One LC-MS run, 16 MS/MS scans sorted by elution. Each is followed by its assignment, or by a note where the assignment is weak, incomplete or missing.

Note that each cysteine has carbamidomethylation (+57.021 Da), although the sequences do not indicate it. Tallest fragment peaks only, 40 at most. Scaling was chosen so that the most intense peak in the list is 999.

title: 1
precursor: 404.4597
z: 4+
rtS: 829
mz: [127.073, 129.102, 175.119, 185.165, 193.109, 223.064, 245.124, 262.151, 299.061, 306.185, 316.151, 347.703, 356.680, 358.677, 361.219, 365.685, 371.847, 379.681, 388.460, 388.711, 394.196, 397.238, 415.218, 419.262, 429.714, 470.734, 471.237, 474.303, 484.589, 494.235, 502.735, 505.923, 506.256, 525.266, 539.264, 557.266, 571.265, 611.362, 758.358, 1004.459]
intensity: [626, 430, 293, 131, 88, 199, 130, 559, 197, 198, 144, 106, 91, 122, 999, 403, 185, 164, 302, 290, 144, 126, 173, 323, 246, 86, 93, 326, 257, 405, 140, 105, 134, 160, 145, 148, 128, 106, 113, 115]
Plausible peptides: {"VDRYSHVM(+15.99)HLVSR": 0.99}
Bond coverage: 7 of 12
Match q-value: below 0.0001
Protein's organism: Aliivibrio salmonicida
Neutral mass: 1613.810 Da
What each peak is: 175.12 = y1, 262.15 = y2, 361.22 = y3, 474.30 = y4, 611.36 = y5, 306.19 = y5++, 505.92 = y12+++, 758.36 = b6, 379.68 = b6++, 1004.46 = b8, 502.74 = b8++, 571.27 = b9++, 245.12 = y2-NH3, 388.46 = precursor-CH4SO++++, 388.71 = precursor-CH4SO++++ 13C, 506.26 = y12+++ 13C

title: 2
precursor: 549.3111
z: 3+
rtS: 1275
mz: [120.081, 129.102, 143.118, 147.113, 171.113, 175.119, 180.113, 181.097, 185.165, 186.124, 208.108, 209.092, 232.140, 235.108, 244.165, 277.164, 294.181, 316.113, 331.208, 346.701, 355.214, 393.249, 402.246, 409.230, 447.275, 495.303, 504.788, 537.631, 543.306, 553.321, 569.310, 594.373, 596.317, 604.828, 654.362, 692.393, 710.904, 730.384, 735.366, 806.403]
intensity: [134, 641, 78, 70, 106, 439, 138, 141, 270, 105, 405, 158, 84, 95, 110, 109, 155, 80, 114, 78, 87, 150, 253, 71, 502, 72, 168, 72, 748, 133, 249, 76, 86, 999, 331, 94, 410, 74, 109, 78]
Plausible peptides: unassigned
Neutral mass: 1644.911 Da

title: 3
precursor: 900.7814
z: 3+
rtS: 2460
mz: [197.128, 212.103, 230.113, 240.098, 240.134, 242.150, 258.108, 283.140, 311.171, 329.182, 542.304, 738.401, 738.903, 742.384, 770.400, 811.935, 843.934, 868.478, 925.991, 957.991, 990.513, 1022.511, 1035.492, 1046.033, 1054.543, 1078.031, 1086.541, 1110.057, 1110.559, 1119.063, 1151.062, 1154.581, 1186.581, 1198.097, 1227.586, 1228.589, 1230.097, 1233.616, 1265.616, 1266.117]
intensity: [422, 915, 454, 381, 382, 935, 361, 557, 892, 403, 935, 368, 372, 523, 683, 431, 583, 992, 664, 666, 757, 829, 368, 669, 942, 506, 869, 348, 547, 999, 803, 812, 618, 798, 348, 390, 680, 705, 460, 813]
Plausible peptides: {"VAASAEQEDLFGTIREM(+15.99)YQKLER": 0.90}
Bond coverage: 9 of 22
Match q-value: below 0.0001
Protein's organism: Aliivibrio salmonicida
Neutral mass: 2699.322 Da
What each peak is: 770.40 = y12++, 843.93 = y13++, 957.99 = y15++, 1022.51 = y16++, 1086.54 = y17++, 1151.06 = y18++, 1186.58 = y19++, 1230.10 = y20++, 1265.62 = y21++, 242.15 = b3, 329.18 = b4, 738.40 = y12-CH4SO++, 811.94 = y13-CH4SO++, 925.99 = y15-CH4SO++, 990.51 = y16-CH4SO++, 1054.54 = y17-CH4SO++, 1078.03 = y17-NH3++, 1119.06 = y18-CH4SO++, 1154.58 = y19-CH4SO++, 1198.10 = y20-CH4SO++, 1233.62 = y21-CH4SO++, 311.17 = b4-H2O, 212.10 = int(AAS-H2O), 230.11 = int(AAS), 738.90 = y12-CH4SO++ 13C, 1266.12 = y21++ 13C

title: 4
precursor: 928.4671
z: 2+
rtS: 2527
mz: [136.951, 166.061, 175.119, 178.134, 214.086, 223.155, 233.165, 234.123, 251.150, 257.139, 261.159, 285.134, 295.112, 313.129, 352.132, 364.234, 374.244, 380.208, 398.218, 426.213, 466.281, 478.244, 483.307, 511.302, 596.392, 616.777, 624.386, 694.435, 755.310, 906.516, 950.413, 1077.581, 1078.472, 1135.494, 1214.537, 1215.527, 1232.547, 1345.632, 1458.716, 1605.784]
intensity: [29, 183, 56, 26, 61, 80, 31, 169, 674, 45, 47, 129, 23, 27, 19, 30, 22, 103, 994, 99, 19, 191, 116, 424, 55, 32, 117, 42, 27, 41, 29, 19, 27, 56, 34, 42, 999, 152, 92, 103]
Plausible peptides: {"IHFIIPGGAGGGWDMTAR": 0.99}
Bond coverage: 10 of 17
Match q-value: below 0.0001
Protein's organism: Aliivibrio salmonicida
Neutral mass: 1854.920 Da
What each peak is: 175.12 = y1, 478.24 = y4, 950.41 = y9, 1078.47 = y11, 1135.49 = y12, 1232.55 = y13, 616.78 = y13++, 1345.63 = y14, 1458.72 = y15, 1605.78 = y16, 251.15 = b2, 398.22 = b3, 511.30 = b4, 624.39 = b5, 906.52 = b9, 1077.58 = b12, 1214.54 = y13-H2O, 1215.53 = y13-NH3, 380.21 = b3-H2O, 223.16 = a2, 483.31 = a4, 596.39 = a5, 233.17 = int(FI-CO), 257.14 = int(HF-CO), 261.16 = int(FI), 285.13 = int(HF), 374.24 = int(FII)

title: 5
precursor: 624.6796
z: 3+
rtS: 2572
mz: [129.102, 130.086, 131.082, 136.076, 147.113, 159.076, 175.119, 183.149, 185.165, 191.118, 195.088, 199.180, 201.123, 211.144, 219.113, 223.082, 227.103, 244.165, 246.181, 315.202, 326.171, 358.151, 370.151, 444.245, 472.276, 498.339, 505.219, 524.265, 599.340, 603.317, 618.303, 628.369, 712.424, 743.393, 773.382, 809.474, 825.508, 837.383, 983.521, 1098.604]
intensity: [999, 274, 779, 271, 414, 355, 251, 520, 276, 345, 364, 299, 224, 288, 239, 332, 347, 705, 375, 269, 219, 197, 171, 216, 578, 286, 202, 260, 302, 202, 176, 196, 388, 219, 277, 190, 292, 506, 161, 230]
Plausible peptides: {"LLKELDIPLSM(+15.99)MPEVK": 0.85}
Bond coverage: 7 of 15
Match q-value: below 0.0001
Protein's organism: Aliivibrio salmonicida
Neutral mass: 1871.017 Da
What each peak is: 147.11 = y1, 246.18 = y2, 472.28 = y4, 603.32 = y5, 837.38 = y7, 524.27 = y9++, 712.42 = b6, 825.51 = b7, 129.10 = y1-H2O, 130.09 = y1-NH3, 773.38 = y7-CH4SO, 983.52 = y9-CH4SO, 199.18 = a2, 326.17 = int(DIP)

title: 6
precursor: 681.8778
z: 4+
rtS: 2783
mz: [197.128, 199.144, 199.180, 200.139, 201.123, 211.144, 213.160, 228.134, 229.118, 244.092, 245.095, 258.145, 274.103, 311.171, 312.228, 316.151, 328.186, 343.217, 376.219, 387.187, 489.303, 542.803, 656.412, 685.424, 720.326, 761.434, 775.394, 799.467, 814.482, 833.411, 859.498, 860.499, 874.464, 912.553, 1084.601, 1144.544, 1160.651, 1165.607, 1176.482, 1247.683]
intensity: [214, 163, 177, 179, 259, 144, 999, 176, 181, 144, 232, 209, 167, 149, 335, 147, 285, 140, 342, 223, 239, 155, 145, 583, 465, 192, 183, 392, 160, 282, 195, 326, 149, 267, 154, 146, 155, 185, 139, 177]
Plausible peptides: {"IVVIDVSETRDEPM(+15.99)VLINPVITQK": 0.90}
Bond coverage: 7 of 23
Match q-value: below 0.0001
Protein's organism: Aliivibrio salmonicida
Neutral mass: 2723.482 Da
What each peak is: 376.22 = y3, 489.30 = y4, 685.42 = y6, 343.22 = y6++, 799.47 = y7, 912.55 = y8, 213.16 = b2, 312.23 = b3, 258.15 = y2-NH3, 311.17 = int(NPV), 316.15 = int(VSE), 328.19 = int(VID)

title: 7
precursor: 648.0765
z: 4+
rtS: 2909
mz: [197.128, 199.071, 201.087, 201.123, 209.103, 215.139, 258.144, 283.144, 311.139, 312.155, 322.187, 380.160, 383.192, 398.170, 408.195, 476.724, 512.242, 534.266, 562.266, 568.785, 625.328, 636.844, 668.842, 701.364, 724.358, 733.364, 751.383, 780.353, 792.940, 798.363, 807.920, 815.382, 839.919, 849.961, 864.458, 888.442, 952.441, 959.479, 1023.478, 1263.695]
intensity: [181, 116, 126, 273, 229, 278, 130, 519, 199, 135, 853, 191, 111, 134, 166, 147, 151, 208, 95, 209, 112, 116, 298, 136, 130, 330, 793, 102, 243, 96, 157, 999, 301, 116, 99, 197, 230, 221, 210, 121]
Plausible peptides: {"YFSLAESLGGVESLIAHPGTM(+15.99)THR": 0.90}
Bond coverage: 11 of 23
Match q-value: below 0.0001
Protein's organism: Aliivibrio salmonicida
Neutral mass: 2588.277 Da
What each peak is: 815.38 = y7, 408.20 = y7++, 952.44 = y8, 476.72 = y8++, 1023.48 = y9, 512.24 = y9++, 568.79 = y10++, 625.33 = y11++, 668.84 = y12++, 733.36 = y13++, 839.92 = y16++, 311.14 = b2, 398.17 = b3, 798.36 = b7, 751.38 = y7-CH4SO, 888.44 = y8-CH4SO, 959.48 = y9-CH4SO, 636.84 = y12-CH4SO++, 701.36 = y13-CH4SO++, 724.36 = y13-H2O++, 807.92 = y16-CH4SO++, 380.16 = b3-H2O, 780.35 = b7-H2O, 283.14 = a2, 201.09 = int(AE), 201.12 = int(SL), 209.10 = int(AH), 258.14 = int(SLG), 322.19 = int(IAH)

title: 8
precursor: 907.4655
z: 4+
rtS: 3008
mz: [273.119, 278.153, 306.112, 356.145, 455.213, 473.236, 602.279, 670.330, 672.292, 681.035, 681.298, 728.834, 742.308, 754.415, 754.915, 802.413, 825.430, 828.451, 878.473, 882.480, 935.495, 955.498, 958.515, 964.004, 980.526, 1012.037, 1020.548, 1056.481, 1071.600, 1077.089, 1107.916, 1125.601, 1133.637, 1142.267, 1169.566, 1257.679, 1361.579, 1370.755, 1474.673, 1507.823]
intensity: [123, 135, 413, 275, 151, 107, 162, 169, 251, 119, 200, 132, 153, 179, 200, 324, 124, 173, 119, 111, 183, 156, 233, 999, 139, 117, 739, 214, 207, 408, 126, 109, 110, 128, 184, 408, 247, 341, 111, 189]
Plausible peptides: {"GM(+15.99)TPEEVKDTGAEILLGNTFHLWLRPGQEIMK": 0.90}
Bond coverage: 14 of 31
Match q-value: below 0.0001
Protein's organism: Aliivibrio salmonicida
Neutral mass: 3625.833 Da
What each peak is: 278.15 = y2, 802.41 = y7, 958.52 = y8, 1071.60 = y9, 1257.68 = y10, 1370.76 = y11, 1507.82 = y12, 754.42 = y12++, 878.47 = y14++, 935.50 = y15++, 964.00 = y16++, 1020.55 = y17++, 1077.09 = y18++, 1133.64 = y19++, 1107.92 = y29+++, 306.11 = b3, 1361.58 = b13, 681.30 = b13++, 1474.67 = b14, 955.50 = y16-NH3++, 1012.04 = y17-NH3++, 742.31 = b7-H2O, 672.29 = b13-H2O++, 728.83 = b14-H2O++, 273.12 = int(GNT), 356.15 = int(PEE), 455.21 = int(PEEV), 754.92 = y12++ 13C

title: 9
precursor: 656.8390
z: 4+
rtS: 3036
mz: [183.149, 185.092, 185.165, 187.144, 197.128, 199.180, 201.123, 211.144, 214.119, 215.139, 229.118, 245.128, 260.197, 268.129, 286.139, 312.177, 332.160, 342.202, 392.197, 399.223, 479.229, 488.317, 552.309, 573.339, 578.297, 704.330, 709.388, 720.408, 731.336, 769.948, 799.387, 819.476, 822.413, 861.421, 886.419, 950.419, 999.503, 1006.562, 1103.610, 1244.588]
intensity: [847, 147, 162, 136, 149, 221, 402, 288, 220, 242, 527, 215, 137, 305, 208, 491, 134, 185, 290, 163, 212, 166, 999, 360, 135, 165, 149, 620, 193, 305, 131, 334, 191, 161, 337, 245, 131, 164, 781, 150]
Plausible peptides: {"KISPFFVPSTIVNMISGHM(+15.99)SIM(+15.99)R": 0.55}
Neutral mass: 2623.327 Da
What each peak is: 950.42 = y8, 704.33 = y12++, 573.34 = b5, 720.41 = b6, 819.48 = b7, 799.39 = y7-CH4SO, 886.42 = y8-CH4SO, 999.50 = y9-CH4SO, 1244.59 = y11-CH4SO

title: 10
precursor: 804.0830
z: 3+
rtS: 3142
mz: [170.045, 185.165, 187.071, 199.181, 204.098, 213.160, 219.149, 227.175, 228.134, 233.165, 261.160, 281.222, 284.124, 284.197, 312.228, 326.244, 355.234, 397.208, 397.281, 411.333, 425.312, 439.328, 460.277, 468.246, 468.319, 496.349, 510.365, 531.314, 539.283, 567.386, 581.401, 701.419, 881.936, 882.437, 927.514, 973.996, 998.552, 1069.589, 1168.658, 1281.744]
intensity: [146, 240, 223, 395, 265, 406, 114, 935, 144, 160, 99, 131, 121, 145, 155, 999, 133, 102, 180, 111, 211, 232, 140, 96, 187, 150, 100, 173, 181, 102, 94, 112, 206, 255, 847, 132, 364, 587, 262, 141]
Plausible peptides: {"FVTHKDISKDDIDTFIAFLNA": 0.60}
Neutral mass: 2409.227 Da
What each peak is: 204.10 = y2, 881.94 = b15++, 974.00 = b17++, 187.07 = y2-NH3, 219.15 = a2, 882.44 = b15++ 13C
Probable co-eluting peptide: ILVLVAAPEGIAALEK (2+, m/z 803.99): 227.18 = b2, 326.24 = b3, 439.33 = b4, 460.28 = y4, 531.31 = y5, 701.42 = y7, 927.51 = y9, 998.55 = y10, 1069.59 = y11, 1168.66 = y12, 1281.74 = y13

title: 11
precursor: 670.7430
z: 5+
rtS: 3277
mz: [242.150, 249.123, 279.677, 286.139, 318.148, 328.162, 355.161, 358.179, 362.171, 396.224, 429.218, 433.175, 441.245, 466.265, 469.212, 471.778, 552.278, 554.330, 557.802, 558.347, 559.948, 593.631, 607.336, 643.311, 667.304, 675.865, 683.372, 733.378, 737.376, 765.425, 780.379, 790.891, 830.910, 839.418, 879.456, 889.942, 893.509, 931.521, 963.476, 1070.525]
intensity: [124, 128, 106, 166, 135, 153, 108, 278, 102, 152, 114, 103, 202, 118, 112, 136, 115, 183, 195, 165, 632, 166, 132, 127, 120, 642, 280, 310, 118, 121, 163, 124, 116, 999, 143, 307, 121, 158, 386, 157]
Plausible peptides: {"AGAQLLEPIM(+15.99)AVDVFTPDDHVGDVIGDLNRR": 0.99}
Bond coverage: 16 of 30
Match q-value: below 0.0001
Protein's organism: Aliivibrio salmonicida
Neutral mass: 3348.679 Da
What each peak is: 558.35 = y4, 279.68 = y4++, 471.78 = y8++, 557.80 = y10++, 607.34 = y11++, 675.87 = y12++, 733.38 = y13++, 790.89 = y14++, 839.42 = y15++, 559.95 = y15+++, 889.94 = y16++, 593.63 = y16+++, 963.48 = y17++, 1070.53 = y19++, 328.16 = b4, 441.25 = b5, 554.33 = b6, 683.37 = b7, 893.51 = b9, 830.91 = y15-NH3++, 242.15 = int(QL), 249.12 = int(FT), 286.14 = int(AVD), 318.15 = int(M(+15.99)AV), 358.18 = int(PIM(+15.99)), 362.17 = int(DVF), 429.22 = int(PIM(+15.99)A), 433.18 = int(M(+15.99)AVD), 643.31 = int(PIM(+15.99)AVD)

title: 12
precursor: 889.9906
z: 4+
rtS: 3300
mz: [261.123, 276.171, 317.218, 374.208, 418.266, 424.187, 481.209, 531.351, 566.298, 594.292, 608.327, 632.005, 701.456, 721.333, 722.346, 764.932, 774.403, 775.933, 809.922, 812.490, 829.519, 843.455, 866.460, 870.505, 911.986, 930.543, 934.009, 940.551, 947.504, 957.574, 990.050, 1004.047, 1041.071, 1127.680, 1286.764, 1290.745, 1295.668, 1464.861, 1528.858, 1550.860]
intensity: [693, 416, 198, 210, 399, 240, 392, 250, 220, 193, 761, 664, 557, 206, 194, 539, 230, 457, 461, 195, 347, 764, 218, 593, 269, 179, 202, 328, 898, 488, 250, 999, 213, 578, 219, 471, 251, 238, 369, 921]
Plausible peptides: {"FKGEMQPGITLRDLVHAIPYYGIQQGLLTVAK": 0.90}
Bond coverage: 14 of 31
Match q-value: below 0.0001
Protein's organism: Aliivibrio salmonicida
Neutral mass: 3555.933 Da
What each peak is: 317.22 = y3, 418.27 = y4, 531.35 = y5, 701.46 = y7, 829.52 = y8, 957.57 = y9, 1127.68 = y11, 1290.75 = y12, 1550.86 = y14, 775.93 = y14++, 276.17 = b2, 721.33 = b6, 843.46 = b15++, 911.99 = b16++, 608.33 = b16+++, 947.50 = b17++, 632.01 = b17+++, 1004.05 = b18++, 812.49 = y8-NH3, 940.55 = y9-NH3, 261.12 = int(PY), 374.21 = int(IPY), 424.19 = int(PYY), 481.21 = int(PYYG), 594.29 = int(PYYGI), 722.35 = int(PYYGIQ)

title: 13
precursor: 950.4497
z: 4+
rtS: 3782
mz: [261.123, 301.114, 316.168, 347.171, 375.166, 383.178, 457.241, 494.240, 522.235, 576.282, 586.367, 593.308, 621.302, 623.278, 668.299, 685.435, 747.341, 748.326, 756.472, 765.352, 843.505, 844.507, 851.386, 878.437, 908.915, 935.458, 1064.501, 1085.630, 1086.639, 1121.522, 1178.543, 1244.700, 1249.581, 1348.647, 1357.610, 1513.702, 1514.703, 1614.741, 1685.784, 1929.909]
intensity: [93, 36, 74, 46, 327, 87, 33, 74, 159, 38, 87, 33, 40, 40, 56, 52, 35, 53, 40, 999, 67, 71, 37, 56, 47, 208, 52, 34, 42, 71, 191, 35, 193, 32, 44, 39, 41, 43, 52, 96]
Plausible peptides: {"MLATGVDMFLDIHGDEAIPYNFVAGGEGIPSYNER": 0.90}
Bond coverage: 12 of 34
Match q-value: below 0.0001
Protein's organism: Aliivibrio salmonicida
Neutral mass: 3797.770 Da
What each peak is: 668.30 = y5, 765.35 = y6, 383.18 = y6++, 878.44 = y7, 935.46 = y8, 1064.50 = y9, 1121.52 = y10, 1178.54 = y11, 1249.58 = y12, 1348.65 = y13, 316.17 = b3, 908.92 = b17++, 1929.91 = b18, 747.34 = y6-H2O, 748.33 = y6-NH3, 261.12 = int(PY), 301.11 = int(GGEG), 375.17 = int(PYN), 522.24 = int(PYNF), 621.30 = int(PYNFV)

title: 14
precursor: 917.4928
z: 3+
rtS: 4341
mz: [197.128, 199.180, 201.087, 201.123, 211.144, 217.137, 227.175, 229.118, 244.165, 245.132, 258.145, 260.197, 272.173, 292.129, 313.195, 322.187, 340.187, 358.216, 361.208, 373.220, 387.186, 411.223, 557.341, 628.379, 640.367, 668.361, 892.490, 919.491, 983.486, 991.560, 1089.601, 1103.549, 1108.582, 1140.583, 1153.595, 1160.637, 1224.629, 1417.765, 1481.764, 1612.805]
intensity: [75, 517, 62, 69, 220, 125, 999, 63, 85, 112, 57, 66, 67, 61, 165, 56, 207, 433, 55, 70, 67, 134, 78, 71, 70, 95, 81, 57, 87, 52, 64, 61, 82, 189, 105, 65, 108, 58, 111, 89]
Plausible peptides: {"IIMLPLEASGLMGSIAGIAEM(+15.99)FKVDK": 0.90}
Bond coverage: 9 of 25
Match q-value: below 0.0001
Protein's organism: Aliivibrio salmonicida
Neutral mass: 2749.457 Da
What each peak is: 361.21 = y3, 983.49 = y8, 1153.60 = y10, 1224.63 = y11, 1481.76 = y14, 1612.81 = y15, 1140.58 = y22++, 227.18 = b2, 358.22 = b3, 919.49 = y8-CH4SO, 1160.64 = y11-CH4SO, 1417.77 = y14-CH4SO, 1108.58 = y22-CH4SO++, 199.18 = a2, 201.09 = int(EA), 201.12 = int(SI), 211.14 = int(LP), 217.14 = int(IM-CO), 245.13 = int(IM), 258.15 = int(SGL), 340.19 = int(PLE), 411.22 = int(PLEA)

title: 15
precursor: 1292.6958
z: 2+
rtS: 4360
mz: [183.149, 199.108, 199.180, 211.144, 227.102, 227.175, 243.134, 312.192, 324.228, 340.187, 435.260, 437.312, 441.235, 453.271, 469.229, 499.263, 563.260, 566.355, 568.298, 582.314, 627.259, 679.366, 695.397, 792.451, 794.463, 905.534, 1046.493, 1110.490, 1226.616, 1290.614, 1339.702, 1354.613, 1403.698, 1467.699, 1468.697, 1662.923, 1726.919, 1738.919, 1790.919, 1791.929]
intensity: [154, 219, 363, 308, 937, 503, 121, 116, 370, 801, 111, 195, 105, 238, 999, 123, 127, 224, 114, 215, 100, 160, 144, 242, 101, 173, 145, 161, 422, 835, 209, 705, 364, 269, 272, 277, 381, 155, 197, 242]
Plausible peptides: {"LIVPEIEPLILPFPISADM(+15.99)SAM(+15.99)R": 0.90}
Bond coverage: 6 of 22
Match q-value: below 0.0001
Protein's organism: Aliivibrio salmonicida
Neutral mass: 2583.377 Da
What each peak is: 627.26 = y5, 1110.49 = y10, 1354.61 = y12, 1467.70 = y13, 1790.92 = y16, 227.18 = b2, 794.46 = b7, 563.26 = y5-CH4SO, 1046.49 = y10-CH4SO, 1290.61 = y12-CH4SO, 1403.70 = y13-CH4SO, 1726.92 = y16-CH4SO, 199.18 = a2, 324.23 = int(PLI), 340.19 = int(PEI), 437.31 = int(PLIL), 453.27 = int(IEPL), 469.23 = int(PEIE), 679.37 = int(PEIEPL), 1468.70 = y13 13C, 1791.93 = y16 13C

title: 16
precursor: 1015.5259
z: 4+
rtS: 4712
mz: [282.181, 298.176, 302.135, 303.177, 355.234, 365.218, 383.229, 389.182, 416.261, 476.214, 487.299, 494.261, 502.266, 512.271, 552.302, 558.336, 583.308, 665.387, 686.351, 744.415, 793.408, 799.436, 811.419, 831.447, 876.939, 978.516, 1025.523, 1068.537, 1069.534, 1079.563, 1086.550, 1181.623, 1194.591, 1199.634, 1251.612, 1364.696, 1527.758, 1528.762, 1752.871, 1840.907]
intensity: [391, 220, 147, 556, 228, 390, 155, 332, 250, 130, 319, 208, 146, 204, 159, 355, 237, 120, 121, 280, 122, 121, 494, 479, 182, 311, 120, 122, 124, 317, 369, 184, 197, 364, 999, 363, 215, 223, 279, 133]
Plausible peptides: {"QLLVDLSEMGIPLATEALDPISPQYIGDTFSWAAIGAR": 0.90}
Bond coverage: 17 of 37
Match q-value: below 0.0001
Protein's organism: Aliivibrio salmonicida
Neutral mass: 4058.074 Da
What each peak is: 303.18 = y3, 416.26 = y4, 487.30 = y5, 558.34 = y6, 744.42 = y7, 831.45 = y8, 978.52 = y9, 1079.56 = y10, 1194.59 = y11, 1251.61 = y12, 1364.70 = y13, 1527.76 = y14, 1752.87 = y16, 876.94 = y16++, 1025.52 = y19++, 355.23 = b3, 1086.55 = b10, 1199.63 = b11, 552.30 = b5-NH3, 665.39 = b6-NH3, 1068.54 = b10-H2O, 1181.62 = b11-H2O, 282.18 = int(PLA), 298.18 = int(PIS), 302.14 = int(ATE), 383.23 = int(PLAT), 389.18 = int(PQY), 476.21 = int(SPQY), 502.27 = int(PQYI), 512.27 = int(PLATE), 583.31 = int(PLATEA), 686.35 = int(PISPQY), 1069.53 = b10-H2O 13C, 1528.76 = y14 13C

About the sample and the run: Taxon: Aliivibrio salmonicida LFI1238. Recorded for this sample: strain: LFI1238; medium: minimal medium with 1% beta-chitin as sole carbon source; time: mid-exponential phase. Proteolytic enzyme: trypsin. The instrument was Q Exactive, and the fragmentation method was HCD.